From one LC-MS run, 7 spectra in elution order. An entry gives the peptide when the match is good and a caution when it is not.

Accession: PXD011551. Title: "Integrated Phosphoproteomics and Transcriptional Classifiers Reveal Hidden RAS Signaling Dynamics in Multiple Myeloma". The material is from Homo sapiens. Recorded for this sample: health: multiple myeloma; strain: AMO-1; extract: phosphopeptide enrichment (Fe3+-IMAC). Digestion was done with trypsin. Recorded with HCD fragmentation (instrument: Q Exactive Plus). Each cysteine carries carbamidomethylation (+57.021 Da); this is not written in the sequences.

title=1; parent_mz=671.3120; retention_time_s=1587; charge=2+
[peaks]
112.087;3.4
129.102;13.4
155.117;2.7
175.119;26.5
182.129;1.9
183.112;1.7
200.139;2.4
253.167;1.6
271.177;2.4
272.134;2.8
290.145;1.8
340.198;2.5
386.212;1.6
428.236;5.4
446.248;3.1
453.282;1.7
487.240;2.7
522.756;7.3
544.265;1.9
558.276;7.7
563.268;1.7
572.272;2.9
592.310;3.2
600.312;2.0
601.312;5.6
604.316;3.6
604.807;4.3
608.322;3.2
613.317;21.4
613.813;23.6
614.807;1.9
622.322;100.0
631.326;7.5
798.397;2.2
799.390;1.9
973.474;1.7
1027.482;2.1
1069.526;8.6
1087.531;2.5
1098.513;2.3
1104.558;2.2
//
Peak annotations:
y1 +R: 175.119
y2 +D: 290.145
y3 +R: 446.248
b2 +KA: 200.139
b3 +A: 271.177
y2-H2O: 272.134
y3-H2O: 428.236
y8-H3PO4: 973.474
y8-H3PO4(2+): 487.240
y9-H3PO4(2+): 522.756
y10-H3PO4(2+): 558.276
b2-H2O: 182.129
b2-NH3: 183.112
b3-H2O: 253.167
b4-H3PO4: 340.198
b5-H3PO4: 453.282
b8-H3PO4: 798.397
b10-H3PO4: 1069.526
precursor-H3PO4(2+): 622.322
imm. R-NH3: 112.087
Proposed peptide: KAAS(+79.97)LTEDRDR (confidence 0.85); or KAASLT(+79.97)EDRDR (confidence 0.10)
Mods: phosphorylation on S4
Error: +0.7 ppm
Intensity explained: 63%
Residues whose order the peaks leave open: K1-A2, S4-D8

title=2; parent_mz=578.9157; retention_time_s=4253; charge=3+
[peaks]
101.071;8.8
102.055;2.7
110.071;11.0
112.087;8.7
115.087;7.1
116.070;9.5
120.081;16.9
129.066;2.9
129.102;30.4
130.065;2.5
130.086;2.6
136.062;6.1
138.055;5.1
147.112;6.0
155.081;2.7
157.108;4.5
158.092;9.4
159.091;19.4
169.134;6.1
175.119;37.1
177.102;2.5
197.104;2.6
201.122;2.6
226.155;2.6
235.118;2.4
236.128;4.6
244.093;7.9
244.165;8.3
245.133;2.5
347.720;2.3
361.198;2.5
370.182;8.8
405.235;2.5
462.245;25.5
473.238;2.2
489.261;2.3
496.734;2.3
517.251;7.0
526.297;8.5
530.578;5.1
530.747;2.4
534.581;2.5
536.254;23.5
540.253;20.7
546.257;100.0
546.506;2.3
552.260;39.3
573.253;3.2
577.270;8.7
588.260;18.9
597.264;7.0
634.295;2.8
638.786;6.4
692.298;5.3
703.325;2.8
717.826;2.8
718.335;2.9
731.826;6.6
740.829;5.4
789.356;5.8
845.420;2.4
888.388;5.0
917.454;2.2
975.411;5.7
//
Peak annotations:
y1 +R: 175.119
y2 +W: 361.198
y3 +T: 462.245
y4 +D: 577.270
y5 +D: 692.298
y8(2+) +SGR: 496.734
y10(2+) +FQ: 634.295
y1-H2O: 157.108
y1-NH3: 158.092
y7-NH3: 888.388
y13-H3PO4(2+): 740.829
b2-NH3: 197.104
b4-H3PO4: 370.182
b5-H3PO4: 517.251
b8-H3PO4: 789.356
b9-H3PO4(2+): 473.238
b10-H3PO4(2+): 530.747
b11-H3PO4(2+): 588.260
b12-H3PO4(2+): 638.786
b13-H3PO4(2+): 731.826
precursor-H3PO4(3+): 546.257
imm. Q: 101.071
imm. R-NH3: 112.087
imm. F: 120.081
imm. W: 159.091
Proposed peptide: RGSS(+79.97)FQSGRDDTWR (confidence 0.65); or RGS(+79.97)SFQSGRDDTWR (confidence 0.35)

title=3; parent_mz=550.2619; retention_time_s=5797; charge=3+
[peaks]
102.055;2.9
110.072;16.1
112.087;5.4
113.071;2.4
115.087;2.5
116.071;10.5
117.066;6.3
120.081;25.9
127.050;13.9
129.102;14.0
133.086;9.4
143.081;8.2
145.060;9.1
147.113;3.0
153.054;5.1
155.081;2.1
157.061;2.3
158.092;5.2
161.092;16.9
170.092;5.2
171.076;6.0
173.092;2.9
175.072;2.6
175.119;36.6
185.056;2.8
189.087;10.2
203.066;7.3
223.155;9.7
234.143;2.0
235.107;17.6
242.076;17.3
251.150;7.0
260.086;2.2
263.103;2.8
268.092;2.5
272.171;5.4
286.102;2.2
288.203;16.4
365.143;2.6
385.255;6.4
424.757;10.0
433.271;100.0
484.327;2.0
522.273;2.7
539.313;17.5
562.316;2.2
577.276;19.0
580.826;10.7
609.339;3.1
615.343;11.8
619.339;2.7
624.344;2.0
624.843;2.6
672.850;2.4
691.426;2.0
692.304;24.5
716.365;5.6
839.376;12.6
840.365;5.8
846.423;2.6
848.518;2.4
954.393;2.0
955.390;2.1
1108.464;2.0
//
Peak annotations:
y1 +R: 175.119
y2 +L: 288.203
y3 +P: 385.255
y4 +V: 484.327
y7(2+) +PQR: 433.271
y9(2+) +PD: 539.313
b2 +TS: 189.087
y1-NH3: 158.092
y7-NH3(2+): 424.757
y10-H3PO4(2+): 580.826
y11-H3PO4(2+): 624.344
b2-H2O: 171.076
b3-H2O: 286.102
a2: 161.092
int(SD-CO): 175.072
int(SD-H2O): 185.056
int(SD): 203.066
int(PQRVPL): 691.426
imm. R-NH3: 112.087
y11-H3PO4(2+) 13C: 624.843
Proposed peptide: TSDST(+79.97)PDPQRVPLR (confidence 0.95)
Mods: phosphorylation on T5
Error: +1.3 ppm
Intensity explained: 46%
Residues whose order the peaks leave open: T1-S2, D3-T5, P6-D7, P8-R10

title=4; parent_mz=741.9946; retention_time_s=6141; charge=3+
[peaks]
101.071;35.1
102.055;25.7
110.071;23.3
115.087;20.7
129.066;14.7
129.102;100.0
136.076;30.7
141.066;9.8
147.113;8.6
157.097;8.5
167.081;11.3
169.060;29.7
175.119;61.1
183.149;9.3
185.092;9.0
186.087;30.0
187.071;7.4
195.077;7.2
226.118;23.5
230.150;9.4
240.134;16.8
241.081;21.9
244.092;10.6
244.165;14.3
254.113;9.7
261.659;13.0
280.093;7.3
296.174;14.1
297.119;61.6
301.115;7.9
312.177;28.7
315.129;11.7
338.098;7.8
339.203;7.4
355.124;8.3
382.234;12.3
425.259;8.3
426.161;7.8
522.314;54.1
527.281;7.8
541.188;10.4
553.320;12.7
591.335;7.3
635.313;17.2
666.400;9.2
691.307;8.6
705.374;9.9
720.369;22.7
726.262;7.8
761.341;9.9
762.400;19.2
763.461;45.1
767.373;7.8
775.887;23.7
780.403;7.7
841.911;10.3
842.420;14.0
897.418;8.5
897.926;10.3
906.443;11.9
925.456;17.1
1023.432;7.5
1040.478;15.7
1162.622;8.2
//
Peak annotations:
y1 +R: 175.119
y2 +H: 312.177
y3 +L: 425.259
y4 +P: 522.314
y4(2+): 261.659
y8: 1023.432
b2 +EG: 187.071
b3 +Q: 315.129
y5-H3PO4: 591.335
y5-H3PO4(2+): 296.174
y6-H3PO4: 705.374
y7-H3PO4: 762.400
y8-H3PO4: 925.456
y9-H3PO4: 1040.478
y11-H3PO4(2+): 635.313
y13-H3PO4(2+): 720.369
y15-H3PO4(2+): 841.911
y16-H3PO4(2+): 906.443
b2-H2O: 169.060
b3-H2O: 297.119
b4-H2O: 426.161
b5-H2O: 541.188
b7-H2O: 726.262
a1: 102.055
int(GQ): 186.087
int(TK): 230.150
int(DQ): 244.092
int(DQG): 301.115
imm. Q: 101.071
imm. H: 110.071
imm. Y: 136.076
y15-H3PO4(2+) 13C: 842.420
Proposed peptide: EGQEDQGLTKDYGNS(+79.97)PLHR (confidence 0.99)
Mods: phosphorylation on S15
Error: +1.2 ppm
Intensity explained: 57%
Residues whose order the peaks leave open: E1-G2, E4-D11, Y12-S15

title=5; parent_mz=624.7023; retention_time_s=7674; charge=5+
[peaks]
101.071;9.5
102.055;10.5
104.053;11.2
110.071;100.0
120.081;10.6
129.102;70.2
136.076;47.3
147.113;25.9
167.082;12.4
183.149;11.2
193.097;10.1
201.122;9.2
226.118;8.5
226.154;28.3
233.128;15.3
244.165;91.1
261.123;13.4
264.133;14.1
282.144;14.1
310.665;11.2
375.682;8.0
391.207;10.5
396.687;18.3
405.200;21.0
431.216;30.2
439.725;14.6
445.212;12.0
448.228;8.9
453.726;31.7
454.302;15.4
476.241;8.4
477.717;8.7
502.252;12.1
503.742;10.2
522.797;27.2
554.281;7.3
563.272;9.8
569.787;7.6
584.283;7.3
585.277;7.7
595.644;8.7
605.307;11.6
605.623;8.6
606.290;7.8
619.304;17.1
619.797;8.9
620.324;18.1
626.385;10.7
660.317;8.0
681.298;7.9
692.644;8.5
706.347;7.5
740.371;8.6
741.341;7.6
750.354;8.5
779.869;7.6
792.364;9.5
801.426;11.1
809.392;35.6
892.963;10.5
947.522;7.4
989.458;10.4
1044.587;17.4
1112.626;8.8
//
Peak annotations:
y1 +K: 147.113
y2 +P: 244.165
y4 +PL: 454.302
y6 +AT: 626.385
y9 +PSH: 947.522
y10 +P: 1044.587
y10(2+): 522.797
y16(2+): 892.963
y16(3+): 595.644
b5: 740.371
b16(3+): 692.644
y1-H2O: 129.102
y2-H2O: 226.154
b6-H3PO4: 809.392
b6-H3PO4(2+): 405.200
b7-H3PO4(2+): 453.726
b8-H3PO4(2+): 502.252
b10-H3PO4(2+): 619.304
b13-H3PO4(2+): 779.869
b16-H3PO4(2+): 989.458
int(PY-CO): 233.128
int(PY): 261.123
int(PPS-H2O): 264.133
int(PPS): 282.144
imm. Q: 101.071
imm. E: 102.055
imm. H: 110.071
imm. Y: 136.076
Proposed peptide: KYREYS(+79.97)PPYAPSHQQYPPSHATPLPK (confidence 0.90)
Mods: phosphorylation on S6
Error: +1.6 ppm
Intensity explained: 65%
Residues whose order the peaks leave open: K1-Y5, S6-A10, P11-Y16, P18-H20, A21-T22, P23-L24

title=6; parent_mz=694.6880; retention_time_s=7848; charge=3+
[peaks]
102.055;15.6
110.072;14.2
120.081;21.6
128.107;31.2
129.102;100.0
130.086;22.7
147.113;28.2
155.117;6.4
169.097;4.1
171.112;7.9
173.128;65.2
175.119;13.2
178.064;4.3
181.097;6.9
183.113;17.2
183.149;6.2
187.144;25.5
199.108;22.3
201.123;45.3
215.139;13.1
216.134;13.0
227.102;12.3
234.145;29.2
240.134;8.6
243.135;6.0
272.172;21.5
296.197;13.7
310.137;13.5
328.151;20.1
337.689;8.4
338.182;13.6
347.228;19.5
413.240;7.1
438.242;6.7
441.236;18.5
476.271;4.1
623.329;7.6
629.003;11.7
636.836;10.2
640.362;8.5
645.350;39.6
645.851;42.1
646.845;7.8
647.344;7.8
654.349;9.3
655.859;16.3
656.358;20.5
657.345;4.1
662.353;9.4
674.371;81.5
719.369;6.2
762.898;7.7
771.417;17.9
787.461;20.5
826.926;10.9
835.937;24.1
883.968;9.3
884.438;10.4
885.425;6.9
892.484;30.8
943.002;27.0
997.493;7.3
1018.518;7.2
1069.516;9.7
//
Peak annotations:
y1 +K: 147.113
y2 +S: 234.145
y3 +L: 347.228
y4 +E: 476.271
y6 +PT: 674.371
y6(2+): 337.689
y7 +L: 787.461
b2 +VT: 201.123
y1-H2O: 129.102
y1-NH3: 130.086
y2-H2O: 216.134
y6-H2O: 656.358
y6-NH3: 657.345
y14-H3PO4(2+): 771.417
y15-H3PO4(2+): 835.937
y16-H3PO4(2+): 892.484
y17-H3PO4(2+): 943.002
b2-H2O: 183.113
b3-H2O: 296.197
b10-H3PO4: 1069.516
b12-H3PO4(2+): 655.859
a2: 173.128
int(PT-CO): 171.112
int(PT-H2O): 181.097
int(TL-CO): 187.144
int(PT): 199.108
int(TL): 215.139
int(LE): 243.135
int(PTE-H2O): 310.137
int(PTE): 328.151
int(LPTE): 441.236
imm. E: 102.055
Proposed peptide: VTLEARNS(+79.97)SEKLPTELSK (confidence 0.50); or VTLEARNSS(+79.97)EKLPTELSK (confidence 0.45)

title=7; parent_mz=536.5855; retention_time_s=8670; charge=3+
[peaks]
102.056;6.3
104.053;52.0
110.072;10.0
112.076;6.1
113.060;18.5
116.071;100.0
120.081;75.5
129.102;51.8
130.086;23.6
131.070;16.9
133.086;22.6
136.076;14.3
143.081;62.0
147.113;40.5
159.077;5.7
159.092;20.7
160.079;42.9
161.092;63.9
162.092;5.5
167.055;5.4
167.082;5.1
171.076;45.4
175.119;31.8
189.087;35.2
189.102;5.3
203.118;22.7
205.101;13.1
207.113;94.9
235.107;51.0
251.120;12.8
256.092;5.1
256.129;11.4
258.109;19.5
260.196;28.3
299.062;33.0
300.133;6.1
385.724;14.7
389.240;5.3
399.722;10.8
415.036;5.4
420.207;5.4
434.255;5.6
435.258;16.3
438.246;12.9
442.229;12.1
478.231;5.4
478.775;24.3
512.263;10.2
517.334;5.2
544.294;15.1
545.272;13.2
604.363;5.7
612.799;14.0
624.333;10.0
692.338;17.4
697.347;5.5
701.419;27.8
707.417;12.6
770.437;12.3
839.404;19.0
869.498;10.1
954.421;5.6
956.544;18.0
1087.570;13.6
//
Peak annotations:
y1 +K: 147.113
y2 +I: 260.196
y3 +E: 389.240
y4 +K: 517.334
y5 +S: 604.363
y6 +P: 701.419
b2 +ST: 189.087
y1-H2O: 129.102
y1-NH3: 130.086
y7-H3PO4: 770.437
y7-H3PO4(2+): 385.724
y8-H3PO4(2+): 435.258
y9-H3PO4: 956.544
y9-H3PO4(2+): 478.775
y10-H3PO4(2+): 544.294
b2-H2O: 171.076
b3-H2O: 258.109
a2: 161.092
int(PSKE): 442.229
imm. E: 102.056
imm. M: 104.053
imm. F: 120.081
Proposed peptide: STSFMSVS(+79.97)PSKEIK (confidence 0.99)
Mods: phosphorylation on S8
Error: +2.0 ppm
Intensity explained: 43%
Residues whose order the peaks leave open: S1-T2, S3-S8